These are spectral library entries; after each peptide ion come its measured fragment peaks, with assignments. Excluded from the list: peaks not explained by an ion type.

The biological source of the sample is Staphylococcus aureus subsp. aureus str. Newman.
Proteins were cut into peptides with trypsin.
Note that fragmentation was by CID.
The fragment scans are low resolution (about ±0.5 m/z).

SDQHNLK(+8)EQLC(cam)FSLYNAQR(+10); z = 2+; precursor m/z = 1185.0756
> 498.4 <5.8> (y4)
> 582.3 <15.5> (b5)
> 661.3 <16.4> (y5)
> 662.4 <5.9> (y5 isotope)
> 677.3 <5.7> (b6-H2O)
> 695.3 <21.4> (b6)
> 696.4 <10.6> (b6 isotope)
> 774.5 <16.1> (y6)
> 814.5 <8.2> (b7-NH3)
> 861.5 <23.1> (y7)
> 862.5 <12.0> (y7 isotope)
> 942.6 <26.2> (b8-H2O or y15-H2O++)
> 951.7 <14.0> (y15++)
> 960.6 <11.9> (b8)
> 1008.6 <34.1> (y8)
> 1009.5 <9.3> (y8 isotope)
> 1020.0 <15.4> (y16++ or b17-H2O++)
> 1084.3 <100.0> (y17++)
> 1088.4 <8.2> (b9)
> 1089.3 <5.9> (b9 isotope)
> 1150.5 <7.5> (y9-H2O)
> 1151.5 <6.1> (y9-H2O isotope)
> 1168.6 <60.5> (y9)
> 1169.6 <21.4> (y9 isotope)
> 1281.8 <42.6> (y10)
> 1282.9 <17.6> (y10 isotope)
> 1361.8 <5.7> (b11)
> 1409.8 <37.1> (y11)
> 1410.9 <27.4> (y11 isotope)
> 1508.8 <9.9> (b12)
> 1521.9 <6.7> (y12-NH3)
> 1538.8 <62.3> (y12)
> 1539.8 <35.5> (y12 isotope)
> 1658.0 <6.2> (y13-NH3)
> 1674.9 <42.5> (y13)
> 1676.0 <26.3> (y13 isotope)
> 1692.0 <6.9> (b14-NH3)
> 1709.0 <6.3> (b14)
> 1788.0 <13.9> (y14)
> 1789.1 <7.0> (y14 isotope)
> 1872.1 <6.5> (b15)
> 1885.0 <6.8> (y15-NH3)
> 1902.2 <11.9> (y15)
Conf.: secure, 99%

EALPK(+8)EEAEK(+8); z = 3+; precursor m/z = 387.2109
> 296.2 <14.5> (b3-H2O)
> 355.2 <2.3> (y3)
> 375.1 <21.9> (y6++)
> 423.7 <100.0> (y7++)
> 480.3 <4.8> (y8++)
Conf.: secure, 99%

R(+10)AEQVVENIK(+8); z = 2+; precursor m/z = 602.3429
> 268.3 <10.1> (y2)
> 365.3 <11.2> (y3-NH3)
> 367.2 <11.6> (b3)
> 382.3 <23.1> (y3)
> 493.4 <8.2> (y4-H2O)
> 495.3 <12.8> (b4)
> 511.3 <16.9> (y4)
> 593.5 <89.2> (parent-H2O++)
> 610.4 <5.5> (y5)
> 675.5 <3.6> (b6-H2O)
> 693.4 <77.8> (b6)
> 694.4 <10.9> (b6 isotope)
> 709.6 <5.0> (y6)
> 794.6 <7.2> (a7)
> 822.5 <82.2> (b7)
> 823.5 <11.4> (b7 isotope)
> 837.6 <8.5> (y7)
> 918.5 <5.1> (b8-H2O)
> 936.6 <100.0> (b8)
> 937.6 <23.2> (b8 isotope)
> 1021.6 <19.2> (a9)
> 1037.6 <5.5> (y9)
> 1049.7 <68.8> (b9)
> 1050.6 <17.4> (b9 isotope)
Conf.: secure, 99%

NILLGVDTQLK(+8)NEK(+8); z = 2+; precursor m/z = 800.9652
> 323.2 <5.3> (b3-H2O)
> 341.2 <27.7> (b3)
> 398.3 <13.3> (y3)
> 454.4 <7.9> (b4)
> 494.4 <5.4> (b5-NH3)
> 511.5 <4.7> (b5)
> 516.4 <3.5> (y4-H2O)
> 534.4 <7.2> (y4)
> 593.4 <5.0> (b6-NH3)
> 610.4 <11.1> (b6)
> 630.9 <33.9> (y11++)
> 647.5 <7.9> (y5)
> 678.7 <9.1> (y12-H2O++)
> 687.5 <75.8> (y12++)
> 725.5 <5.0> (b7)
> 744.2 <5.2> (y13++)
> 775.5 <4.5> (y6)
> 791.8 <27.5> (parent-H2O++)
> 876.6 <35.2> (y7)
> 877.6 <5.2> (y7 isotope)
> 973.7 <5.3> (y8-H2O)
> 991.7 <47.1> (y8)
> 992.8 <6.5> (y8 isotope)
> 1050.8 <3.3> (b10-NH3)
> 1067.7 <8.8> (b10)
> 1090.8 <19.2> (y9)
> 1091.7 <3.8> (y9 isotope)
> 1129.7 <5.7> (y10-H2O)
> 1130.8 <5.8> (y10-NH3)
> 1147.8 <100.0> (y10)
> 1148.7 <16.5> (y10 isotope)
> 1242.9 <4.0> (y11-H2O)
> 1260.9 <37.9> (y11)
> 1261.9 <5.8> (y11 isotope)
> 1318.0 <3.3> (b12)
> 1373.8 <24.0> (y12)
> 1446.9 <6.2> (b13)
Conf.: secure, 99%

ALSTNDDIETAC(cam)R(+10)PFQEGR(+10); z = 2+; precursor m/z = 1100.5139
> 621.6 <11.2> (y10++)
> 742.6 <100.0> (y12++)
> 791.3 <13.9> (y13-H2O++)
> 800.2 <74.4> (y13++)
> 857.7 <7.5> (y14++)
> 891.6 <3.1> (y7-H2O)
> 914.7 <3.6> (y15++)
> 942.4 <2.0> (b9-NH3)
> 1051.7 <6.0> (y8-H2O)
> 1052.5 <2.7> (y8-H2O isotope)
> 1069.5 <7.1> (y8)
> 1091.8 <10.7> (parent-H2O++)
> 1122.7 <6.8> (y9-H2O)
> 1223.8 <8.4> (y10-H2O)
> 1241.8 <8.6> (y10)
> 1242.9 <5.6> (y10 isotope)
> 1352.9 <8.6> (y11-H2O)
> 1457.8 <4.2> (b13)
> 1458.8 <4.8> (b13 isotope)
> 1959.1 <5.6> (b17)
> 1960.2 <5.2> (b17 isotope)
Conf.: secure, 99%